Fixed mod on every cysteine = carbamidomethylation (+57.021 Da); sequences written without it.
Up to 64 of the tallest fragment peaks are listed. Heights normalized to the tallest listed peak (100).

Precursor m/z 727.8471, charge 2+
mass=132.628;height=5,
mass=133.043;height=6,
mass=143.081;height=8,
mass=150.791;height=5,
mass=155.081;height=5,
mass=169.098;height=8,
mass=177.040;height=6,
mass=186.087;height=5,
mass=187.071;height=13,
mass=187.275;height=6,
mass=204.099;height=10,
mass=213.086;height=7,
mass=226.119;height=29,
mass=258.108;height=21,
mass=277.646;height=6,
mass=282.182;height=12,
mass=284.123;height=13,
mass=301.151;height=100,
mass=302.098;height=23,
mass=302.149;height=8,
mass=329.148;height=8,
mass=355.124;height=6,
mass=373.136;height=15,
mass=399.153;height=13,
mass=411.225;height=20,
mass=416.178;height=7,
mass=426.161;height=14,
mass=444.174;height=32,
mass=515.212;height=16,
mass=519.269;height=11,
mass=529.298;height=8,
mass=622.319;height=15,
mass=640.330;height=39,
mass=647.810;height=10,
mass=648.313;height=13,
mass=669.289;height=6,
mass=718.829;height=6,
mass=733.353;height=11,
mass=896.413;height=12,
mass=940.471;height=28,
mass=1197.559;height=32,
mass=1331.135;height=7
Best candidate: ADDAAAPALETQPQG
Reliability: very likely
Molecular formula: C60H95N17O25
Calculated monoisotopic mass: 1453.6685 Da
Precursor mass error: +7.7 ppm
Share of listed intensity explained: 69%
Bonds covered: 7 of 14
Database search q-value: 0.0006
Species: Mus musculus
Order not fixed by the main ion series: A1-D2, P7-Q12, Q14-G15
Fragment assignments:
143.081 → internal AA
169.098 → internal AP
186.087 → y2-H2O+
187.071 → b2+
204.099 → y2+
226.119 → internal QP
258.108 → internal DAA
282.182 → internal PAL
284.123 → y3-NH3+
301.151 → y3+
302.098 → b3+
329.148 → internal DAAA
355.124 → b4-H2O+
373.136 → b4+
411.225 → internal PALE
416.178 → a5+
426.161 → b5-H2O+
444.174 → b5+
515.212 → b6+
640.330 → internal PALETQ
718.829 → p-H2O++
940.471 → y9+

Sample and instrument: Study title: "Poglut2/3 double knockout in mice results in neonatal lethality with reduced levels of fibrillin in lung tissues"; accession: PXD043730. The specimen is from Mus musculus. The enzyme used for digestion was trypsin. Fragmentation was carried out by HCD, with Q Exactive as the instrument.